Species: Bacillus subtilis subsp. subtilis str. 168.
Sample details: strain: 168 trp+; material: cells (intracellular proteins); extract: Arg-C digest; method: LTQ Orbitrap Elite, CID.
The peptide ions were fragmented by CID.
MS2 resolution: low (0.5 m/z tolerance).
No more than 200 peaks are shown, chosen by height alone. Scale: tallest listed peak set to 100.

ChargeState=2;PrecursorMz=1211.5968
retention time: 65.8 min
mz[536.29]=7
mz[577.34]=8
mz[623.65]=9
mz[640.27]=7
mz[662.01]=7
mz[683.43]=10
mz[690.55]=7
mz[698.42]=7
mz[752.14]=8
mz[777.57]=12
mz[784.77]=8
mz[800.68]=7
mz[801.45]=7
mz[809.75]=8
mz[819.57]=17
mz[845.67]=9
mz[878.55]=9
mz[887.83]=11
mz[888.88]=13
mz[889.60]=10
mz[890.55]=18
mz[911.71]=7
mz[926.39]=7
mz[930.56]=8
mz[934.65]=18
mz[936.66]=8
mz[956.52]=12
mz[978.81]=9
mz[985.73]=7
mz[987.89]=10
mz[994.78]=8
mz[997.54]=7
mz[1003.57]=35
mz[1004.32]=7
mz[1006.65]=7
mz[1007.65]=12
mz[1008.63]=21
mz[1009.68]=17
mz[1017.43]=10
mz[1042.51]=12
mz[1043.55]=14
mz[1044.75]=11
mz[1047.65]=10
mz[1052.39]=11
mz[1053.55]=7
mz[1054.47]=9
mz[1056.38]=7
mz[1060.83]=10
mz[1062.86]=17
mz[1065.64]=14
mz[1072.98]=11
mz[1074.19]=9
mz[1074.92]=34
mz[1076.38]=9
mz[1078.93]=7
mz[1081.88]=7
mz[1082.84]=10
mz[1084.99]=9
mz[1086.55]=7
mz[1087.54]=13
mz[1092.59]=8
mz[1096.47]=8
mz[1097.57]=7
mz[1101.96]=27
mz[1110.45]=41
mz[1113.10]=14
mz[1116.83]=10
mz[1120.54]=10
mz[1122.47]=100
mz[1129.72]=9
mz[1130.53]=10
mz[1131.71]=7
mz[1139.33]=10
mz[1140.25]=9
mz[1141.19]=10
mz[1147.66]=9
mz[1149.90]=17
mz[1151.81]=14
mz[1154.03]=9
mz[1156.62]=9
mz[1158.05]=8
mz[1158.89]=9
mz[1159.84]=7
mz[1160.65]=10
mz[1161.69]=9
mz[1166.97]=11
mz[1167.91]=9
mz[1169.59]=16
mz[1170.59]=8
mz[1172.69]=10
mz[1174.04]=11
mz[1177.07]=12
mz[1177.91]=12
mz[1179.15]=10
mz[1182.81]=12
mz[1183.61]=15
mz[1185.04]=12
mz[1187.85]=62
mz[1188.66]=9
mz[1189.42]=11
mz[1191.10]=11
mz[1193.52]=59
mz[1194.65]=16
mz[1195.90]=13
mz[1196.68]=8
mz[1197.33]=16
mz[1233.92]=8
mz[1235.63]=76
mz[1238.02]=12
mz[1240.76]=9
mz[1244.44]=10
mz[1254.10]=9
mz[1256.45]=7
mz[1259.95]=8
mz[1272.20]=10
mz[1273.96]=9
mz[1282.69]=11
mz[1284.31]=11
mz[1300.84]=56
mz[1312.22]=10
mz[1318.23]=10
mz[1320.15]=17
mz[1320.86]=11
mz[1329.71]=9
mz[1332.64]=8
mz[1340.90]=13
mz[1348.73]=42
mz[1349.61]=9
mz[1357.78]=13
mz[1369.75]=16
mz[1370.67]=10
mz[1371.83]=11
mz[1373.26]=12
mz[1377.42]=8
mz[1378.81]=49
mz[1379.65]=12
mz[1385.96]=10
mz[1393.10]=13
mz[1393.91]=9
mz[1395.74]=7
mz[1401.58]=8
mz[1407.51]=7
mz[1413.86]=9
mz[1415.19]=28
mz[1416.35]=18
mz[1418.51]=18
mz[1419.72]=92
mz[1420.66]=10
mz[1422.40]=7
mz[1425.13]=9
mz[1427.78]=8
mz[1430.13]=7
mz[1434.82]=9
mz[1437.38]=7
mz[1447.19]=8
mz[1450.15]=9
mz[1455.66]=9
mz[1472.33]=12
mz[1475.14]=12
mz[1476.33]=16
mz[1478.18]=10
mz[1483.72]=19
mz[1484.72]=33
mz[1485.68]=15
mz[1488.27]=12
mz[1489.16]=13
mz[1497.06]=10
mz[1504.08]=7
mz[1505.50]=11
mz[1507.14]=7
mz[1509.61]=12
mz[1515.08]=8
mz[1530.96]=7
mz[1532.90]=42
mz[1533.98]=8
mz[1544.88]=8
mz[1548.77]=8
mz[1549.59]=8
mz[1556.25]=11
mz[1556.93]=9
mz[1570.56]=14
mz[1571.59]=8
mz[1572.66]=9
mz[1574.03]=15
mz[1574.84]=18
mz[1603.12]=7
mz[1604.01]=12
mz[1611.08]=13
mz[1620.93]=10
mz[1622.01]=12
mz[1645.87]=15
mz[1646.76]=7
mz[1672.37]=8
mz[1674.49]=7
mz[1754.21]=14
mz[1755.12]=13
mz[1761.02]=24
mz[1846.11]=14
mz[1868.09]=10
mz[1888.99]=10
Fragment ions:
y5	577.34
y6	690.55
y7	819.57
y8	934.65
y9	1065.64
y10	1122.47
y11	1235.63
y12	1348.73
y13	1419.72
y14	1532.90
y15	1645.87
y16	1761.02
y17	1888.99
b6	777.57
b7	890.55
b8	1003.57
b9	1074.92
b10	1187.85
b11	1300.84
b12	1357.78
b14	1604.01
b16	1846.11
b8-H2O	985.73
b10 M+1	1188.66
y12 M+1	1349.61
y13 M+1	1420.66
y14 M+1	1533.98
y15 M+1	1646.76
Best hit: YKELQDIIAILGMDELGEEDK, probability 0.99
PTMs: none
Calculated monoisotopic mass: 2421.1985 Da
Precursor mass error: -8.0 ppm
Share of listed intensity explained: 28%
Protein's organism: Bacillus subtilis
Measured neutral mass: 2421.179 Da
Order taken from the database: Y1-L4, G17-K21